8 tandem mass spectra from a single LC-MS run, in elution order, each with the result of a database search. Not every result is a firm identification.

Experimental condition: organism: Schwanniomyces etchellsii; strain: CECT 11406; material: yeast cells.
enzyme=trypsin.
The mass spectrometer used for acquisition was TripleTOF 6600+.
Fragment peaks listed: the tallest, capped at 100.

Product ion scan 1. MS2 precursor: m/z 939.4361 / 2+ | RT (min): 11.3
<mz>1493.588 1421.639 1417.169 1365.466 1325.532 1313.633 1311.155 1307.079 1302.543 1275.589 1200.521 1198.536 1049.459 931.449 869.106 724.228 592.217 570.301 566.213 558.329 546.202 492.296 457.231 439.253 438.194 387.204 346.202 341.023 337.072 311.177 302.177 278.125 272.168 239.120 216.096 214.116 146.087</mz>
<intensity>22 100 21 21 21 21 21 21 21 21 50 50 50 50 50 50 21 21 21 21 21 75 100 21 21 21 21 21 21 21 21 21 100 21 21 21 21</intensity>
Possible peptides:
1. LSQQPTSSGFGNAESDPR (strong, 90%)
Bond coverage: 5 of 17; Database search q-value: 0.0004
Annotated peaks: 272.168: y2, 311.177: b3-H2O, 387.204: y3, 457.231: b4, 1049.459: y10, 1275.589: b13, 1421.639: y14

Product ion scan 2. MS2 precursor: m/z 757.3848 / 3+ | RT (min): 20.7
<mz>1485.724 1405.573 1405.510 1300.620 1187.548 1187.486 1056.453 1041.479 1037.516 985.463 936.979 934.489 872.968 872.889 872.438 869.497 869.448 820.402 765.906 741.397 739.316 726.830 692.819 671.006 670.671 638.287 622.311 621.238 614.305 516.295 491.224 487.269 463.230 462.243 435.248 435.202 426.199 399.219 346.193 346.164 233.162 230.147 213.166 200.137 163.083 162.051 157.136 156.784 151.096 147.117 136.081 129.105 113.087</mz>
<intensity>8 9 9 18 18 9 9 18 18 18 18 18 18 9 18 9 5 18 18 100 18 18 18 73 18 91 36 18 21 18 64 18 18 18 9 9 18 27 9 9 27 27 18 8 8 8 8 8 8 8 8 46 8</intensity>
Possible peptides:
1. FLHESEIESDLTKPQLGGNR (strong, 90%)
Bond coverage: 11 of 19; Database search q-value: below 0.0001
Annotated peaks: 233.162: a2, 435.248: y8^2, 516.295: y5, 614.305: b5, 670.671: y18^3, 741.397: y7, 820.402: y15-NH3^2, 869.497: y8, 872.438: y16^2, 934.489: b16^2, 936.979: y17^2, 985.463: b8, 1187.548: b10, 1300.620: b11

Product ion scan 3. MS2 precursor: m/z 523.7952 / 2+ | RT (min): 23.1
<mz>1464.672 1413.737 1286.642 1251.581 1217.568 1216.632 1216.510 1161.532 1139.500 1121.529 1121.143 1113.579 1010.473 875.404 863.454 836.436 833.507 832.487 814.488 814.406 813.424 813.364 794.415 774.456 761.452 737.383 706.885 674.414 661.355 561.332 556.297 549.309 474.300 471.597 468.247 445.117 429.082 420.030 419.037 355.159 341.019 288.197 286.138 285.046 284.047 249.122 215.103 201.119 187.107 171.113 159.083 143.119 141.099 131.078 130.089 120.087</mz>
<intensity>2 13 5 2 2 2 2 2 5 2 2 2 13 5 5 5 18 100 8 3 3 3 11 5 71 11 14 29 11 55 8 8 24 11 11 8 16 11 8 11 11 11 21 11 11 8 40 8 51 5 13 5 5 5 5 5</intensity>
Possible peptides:
1. DVASISSVLR (very strong, 99%)
Bond coverage: 6 of 9; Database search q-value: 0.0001
Annotated peaks: 143.119: int VA-CO, 171.113: int VA, 187.107: a2, 215.103: b2, 286.138: b3, 288.197: y2, 355.159: b4-H2O, 468.247: b5-H2O, 474.300: y4, 561.332: y5, 674.414: y6, 761.452: y7, 832.487: y8

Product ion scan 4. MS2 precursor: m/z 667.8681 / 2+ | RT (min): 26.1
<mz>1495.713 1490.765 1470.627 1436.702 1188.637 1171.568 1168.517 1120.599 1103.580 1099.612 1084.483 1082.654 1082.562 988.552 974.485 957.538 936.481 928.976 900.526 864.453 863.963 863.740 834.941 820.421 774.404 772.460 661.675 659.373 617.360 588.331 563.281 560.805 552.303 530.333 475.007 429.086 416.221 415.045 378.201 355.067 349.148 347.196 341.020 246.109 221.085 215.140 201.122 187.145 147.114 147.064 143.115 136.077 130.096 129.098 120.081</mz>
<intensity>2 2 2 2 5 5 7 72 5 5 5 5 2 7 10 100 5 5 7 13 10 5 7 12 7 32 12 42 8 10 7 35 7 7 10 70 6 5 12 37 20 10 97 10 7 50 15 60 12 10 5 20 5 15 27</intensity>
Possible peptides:
1. TLYGQLAQIAEK (very strong, 99%)
Bond coverage: 8 of 11; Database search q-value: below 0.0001
Annotated peaks: 136.077: imm. Y, 147.114: y1, 187.145: a2, 215.140: b2, 347.196: y3, 378.201: b3, 560.805: y10^2, 563.281: b5, 588.331: y5, 659.373: y6, 772.460: y7, 900.526: y8, 957.538: y9, 988.552: b9, 1103.580: y10-NH3, 1120.599: y10, 1188.637: b11

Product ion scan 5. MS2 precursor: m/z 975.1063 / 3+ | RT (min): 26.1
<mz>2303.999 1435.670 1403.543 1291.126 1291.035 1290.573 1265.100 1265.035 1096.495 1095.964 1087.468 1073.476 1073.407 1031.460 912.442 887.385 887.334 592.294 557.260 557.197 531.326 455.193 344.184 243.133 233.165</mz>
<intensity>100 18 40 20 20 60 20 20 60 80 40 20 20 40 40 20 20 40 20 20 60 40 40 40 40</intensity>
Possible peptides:
1. ETLEFIEDNYDTATSEEFEEQKQK (weak, 60%)
Annotated peaks: 243.133: int LE, 344.184: b3, 531.326: y4, 1031.460: y17^2, 1073.476: b9-H2O, 1087.468: y18-NH3^2, 1095.964: y18^2, 1290.573: y21^2, 1435.670: y12-H2O, 2303.999: y19

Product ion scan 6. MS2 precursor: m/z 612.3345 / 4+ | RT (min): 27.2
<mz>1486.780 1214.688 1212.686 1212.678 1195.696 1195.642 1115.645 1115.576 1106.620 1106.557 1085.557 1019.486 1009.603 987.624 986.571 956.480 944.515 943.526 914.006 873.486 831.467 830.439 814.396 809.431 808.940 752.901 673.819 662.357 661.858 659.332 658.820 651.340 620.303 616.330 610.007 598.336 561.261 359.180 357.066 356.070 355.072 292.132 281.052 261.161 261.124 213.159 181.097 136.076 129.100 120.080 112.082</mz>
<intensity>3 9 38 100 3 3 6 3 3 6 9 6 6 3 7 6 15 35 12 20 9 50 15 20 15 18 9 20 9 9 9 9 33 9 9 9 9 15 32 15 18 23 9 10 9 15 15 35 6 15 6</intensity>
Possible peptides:
1. SKGEFAPIIYQPEIWNLKQGK (strong, 90%)
Bond coverage: 7 of 20; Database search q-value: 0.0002
Annotated peaks: 120.080: imm. F, 136.076: imm. Y, 359.180: b7^2, 598.336: y10-NH3^2, 620.303: b6, 661.858: y11-H2O^2, 662.357: y11-NH3^2, 808.940: y13^2, 830.439: b8, 873.486: y7, 914.006: y15^2, 943.526: b9, 986.571: y8, 1195.642: y10-NH3, 1212.678: y10, 1486.780: y12-NH3

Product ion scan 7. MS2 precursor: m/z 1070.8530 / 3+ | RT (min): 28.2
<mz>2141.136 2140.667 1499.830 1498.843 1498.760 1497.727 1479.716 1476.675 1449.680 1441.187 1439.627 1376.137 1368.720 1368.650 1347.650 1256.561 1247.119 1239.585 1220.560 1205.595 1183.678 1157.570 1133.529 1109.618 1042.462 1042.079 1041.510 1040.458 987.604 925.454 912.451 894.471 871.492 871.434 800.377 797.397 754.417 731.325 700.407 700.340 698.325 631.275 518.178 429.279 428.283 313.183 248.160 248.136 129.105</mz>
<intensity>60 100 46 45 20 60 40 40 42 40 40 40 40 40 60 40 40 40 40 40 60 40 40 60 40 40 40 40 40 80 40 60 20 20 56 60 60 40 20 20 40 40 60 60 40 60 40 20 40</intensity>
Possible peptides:
1. LAQFGSDLITEHSSDIQLSQDQVSSEFTK (strong, 90%)
Bond coverage: 10 of 28; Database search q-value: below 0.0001
Annotated peaks: 248.160: y2, 313.183: b3, 698.325: y6, 700.340: b13^2, 797.397: y7, 925.454: y8, 1133.529: y20^2, 1157.570: b11-H2O, 1347.650: y24^2, 1368.650: y12, 1376.137: y25^2, 1441.187: y26-NH3^2, 1449.680: y26^2

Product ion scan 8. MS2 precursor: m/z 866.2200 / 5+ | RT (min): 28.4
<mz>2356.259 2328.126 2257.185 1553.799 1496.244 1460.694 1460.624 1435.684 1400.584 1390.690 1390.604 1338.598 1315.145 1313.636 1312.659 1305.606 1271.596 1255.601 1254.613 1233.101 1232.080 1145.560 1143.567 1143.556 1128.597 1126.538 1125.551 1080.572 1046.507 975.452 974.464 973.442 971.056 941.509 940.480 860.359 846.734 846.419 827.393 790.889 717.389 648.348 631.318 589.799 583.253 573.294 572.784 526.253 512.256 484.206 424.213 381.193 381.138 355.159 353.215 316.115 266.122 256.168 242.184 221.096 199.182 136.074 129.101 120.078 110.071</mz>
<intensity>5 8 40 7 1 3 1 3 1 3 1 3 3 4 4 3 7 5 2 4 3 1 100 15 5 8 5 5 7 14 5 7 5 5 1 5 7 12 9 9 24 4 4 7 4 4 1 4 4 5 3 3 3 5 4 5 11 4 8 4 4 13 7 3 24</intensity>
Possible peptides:
1. HQDVTVFLHTASPFHFNTDNVEKDLYQPAEEGTNNALK (strong, 90%)
Bond coverage: 13 of 37; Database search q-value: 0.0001
Annotated peaks: 110.071: imm. H, 120.078: imm. F, 129.101: y1-H2O, 136.074: imm. Y, 242.184: y2-H2O, 266.122: b2, 573.294: b15^3, 589.799: b10^2, 717.389: y7, 790.889: b14^2, 827.393: b7, 846.419: y8, 940.480: b8, 975.452: y9, 1046.507: y10, 1125.551: y11-H2O, 1126.538: y11-NH3, 1143.567: y11, 1232.080: y22^2, 1254.613: y12-NH3, 1271.596: y12, 1305.606: y23^2